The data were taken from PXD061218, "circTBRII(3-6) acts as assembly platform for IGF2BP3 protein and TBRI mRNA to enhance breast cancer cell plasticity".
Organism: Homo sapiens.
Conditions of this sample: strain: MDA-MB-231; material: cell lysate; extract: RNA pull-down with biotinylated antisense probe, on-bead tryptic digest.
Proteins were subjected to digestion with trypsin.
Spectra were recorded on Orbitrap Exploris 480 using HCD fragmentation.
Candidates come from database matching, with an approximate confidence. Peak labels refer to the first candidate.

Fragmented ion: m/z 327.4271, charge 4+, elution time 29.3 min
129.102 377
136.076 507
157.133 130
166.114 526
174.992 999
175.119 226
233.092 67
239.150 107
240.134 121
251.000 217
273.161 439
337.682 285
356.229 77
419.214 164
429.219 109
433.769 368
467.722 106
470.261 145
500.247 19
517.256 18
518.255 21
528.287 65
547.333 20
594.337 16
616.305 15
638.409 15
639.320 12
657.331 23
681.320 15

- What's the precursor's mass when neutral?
  That works out to 1305.679 Da: (m/z − 1.00728) × 4.

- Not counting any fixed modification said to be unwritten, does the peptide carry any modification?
  Nope.

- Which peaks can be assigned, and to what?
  [(136.076, "immonium Y"), (166.114, "y2(2+)"), (175.119, "y1"), (239.150, "b2-18"), (240.134, "b2-17"), (273.161, "y4(2+)"), (337.682, "y5(2+)"), (356.229, "b3"), (419.214, "y6(2+)"), (429.219, "y3-17"), (467.722, "y7-17(2+)"), (500.247, "internal EVDR"), (517.256, "y8-17(2+)"), (528.287, "y4-17"), (616.305, "b5-17"), (657.331, "y5-17")]

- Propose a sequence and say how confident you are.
  1) KQVNYEVDRR, probability 99%

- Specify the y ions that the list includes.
  y1, y2, y4, y5 and y6.

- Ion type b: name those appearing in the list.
  b3.

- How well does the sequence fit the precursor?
  Expected m/z 327.4270; deviation +0.3 ppm.